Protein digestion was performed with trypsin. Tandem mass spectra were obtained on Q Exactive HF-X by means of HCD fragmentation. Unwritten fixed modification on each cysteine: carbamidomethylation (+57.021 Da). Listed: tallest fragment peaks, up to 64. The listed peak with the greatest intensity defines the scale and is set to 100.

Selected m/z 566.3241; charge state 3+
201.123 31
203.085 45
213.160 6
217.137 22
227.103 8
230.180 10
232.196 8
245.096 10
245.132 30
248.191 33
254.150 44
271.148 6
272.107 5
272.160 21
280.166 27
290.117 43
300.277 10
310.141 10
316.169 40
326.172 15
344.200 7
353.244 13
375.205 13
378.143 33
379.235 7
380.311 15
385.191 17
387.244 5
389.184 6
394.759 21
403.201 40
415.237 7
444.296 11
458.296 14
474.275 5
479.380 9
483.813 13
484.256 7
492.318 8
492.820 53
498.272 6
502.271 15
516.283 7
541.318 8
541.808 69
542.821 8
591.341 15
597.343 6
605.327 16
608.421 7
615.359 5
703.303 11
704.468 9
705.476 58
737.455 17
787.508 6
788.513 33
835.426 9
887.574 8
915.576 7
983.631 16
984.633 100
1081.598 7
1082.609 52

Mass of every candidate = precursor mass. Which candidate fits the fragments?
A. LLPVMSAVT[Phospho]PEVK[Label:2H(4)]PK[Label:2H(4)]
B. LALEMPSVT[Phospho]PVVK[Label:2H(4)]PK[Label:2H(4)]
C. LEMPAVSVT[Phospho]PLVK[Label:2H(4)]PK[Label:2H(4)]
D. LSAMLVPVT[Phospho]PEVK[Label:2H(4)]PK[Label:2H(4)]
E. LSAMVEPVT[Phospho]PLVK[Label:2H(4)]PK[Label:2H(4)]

Option: D; peptide: LSAMLVPVT[Phospho]PEVK[Label:2H(4)]PK[Label:2H(4)]. The b and y ion matches total 6 for A, 3 for B, 3 for C, 14 for D and 7 for E.

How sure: confident, 99%
Ions assigned: 201.12 (b2), 203.09 (int AM), 213.16 (int LV), 217.14 (int ML-CO), 227.10 (int PE), 230.18 (y2-H2O), 232.20 (int VK[Label:2H(4)]), 245.13 (int ML), 248.19 (y2), 254.15 (b3-H2O), 272.11 (int SAM-H2O), 272.16 (b3), 290.12 (int SAM), 316.17 (int AML), 326.17 (int PEV), 344.20 (int MLV), 353.24 (y6++), 375.21 (a4), 378.14 (int PVT[Phospho]), 380.31 (y3), 385.19 (b4-H2O), 394.76 (y7-H3PO4++), 403.20 (b4), 415.24 (int AMLV), 444.30 (y8-H3PO4++), 479.38 (y4), 492.82 (y9-H3PO4++), 498.27 (b5-H2O), 516.28 (b5), 541.81 (y9++), 591.34 (y10++), 597.34 (b6-H2O), 608.42 (y5), 615.36 (b6), 703.30 (int PVT[Phospho]PEV), 705.48 (y6), 788.51 (y7-H3PO4), 887.57 (y8-H3PO4), 984.63 (y9-H3PO4), 1082.61 (y9)